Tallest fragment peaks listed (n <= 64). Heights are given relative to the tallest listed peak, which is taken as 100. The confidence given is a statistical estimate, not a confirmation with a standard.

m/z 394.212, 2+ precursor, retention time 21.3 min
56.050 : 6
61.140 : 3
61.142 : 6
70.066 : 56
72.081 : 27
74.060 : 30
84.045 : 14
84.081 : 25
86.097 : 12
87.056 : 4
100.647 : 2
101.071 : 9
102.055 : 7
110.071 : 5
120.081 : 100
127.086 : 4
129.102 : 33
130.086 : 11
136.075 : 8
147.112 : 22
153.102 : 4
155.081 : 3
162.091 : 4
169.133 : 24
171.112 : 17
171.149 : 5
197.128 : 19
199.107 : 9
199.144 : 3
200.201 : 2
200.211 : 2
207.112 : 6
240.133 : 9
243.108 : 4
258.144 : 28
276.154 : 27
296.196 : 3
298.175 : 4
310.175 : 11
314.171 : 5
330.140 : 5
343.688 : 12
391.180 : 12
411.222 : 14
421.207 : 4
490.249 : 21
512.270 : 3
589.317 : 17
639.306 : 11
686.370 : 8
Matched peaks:
mz,ion
147.112,y(1)
276.154,y(2)
391.180,y(3)
490.249,y(4)
589.317,y(5)
686.370,y(6)
343.688,y(6)(2+)
199.107,b(2)
298.175,b(3)
512.270,b(5)
129.102,y(1)-H2O
130.086,y(1)-NH3
258.144,y(2)-H2O
74.060,a(1)
171.112,a(2)
169.133,internal-PV-CO
171.149,internal-VV-CO
197.128,internal-PV
199.144,internal-VV
296.196,internal-PVV
314.171,internal-VVD
411.222,internal-PVVD
70.066,imm P
72.081,imm V
84.045,imm E-H2O
84.081,imm K-NH3
102.055,imm E
Sequence: TPVVDEK
Est. probability: 99%
Molecular formula: C34H58N8O13
Monoisotopic mass: 786.4123 Da
Intensity explained: 67%
Bond coverage: 6 of 6
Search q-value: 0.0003
Protein's organism: Bos taurus
Measured neutral mass: 786.409 Da
Residues whose order the peaks leave open: none

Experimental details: Species of origin: Bos taurus. Experimental condition: strain: TBL20 (BL20 infected with Theileria annulata Hissar); material: extracellular vesicles from culture supernatant; treatment: Theileria annulata infection; time: 12 hours conditioning; medium: RPMI with 20% EV-depleted fetal calf serum; extract: ultracentrifugation EV pellet, tryptic digest. Digestion protease: trypsin. Instrument for these spectra: Q Exactive.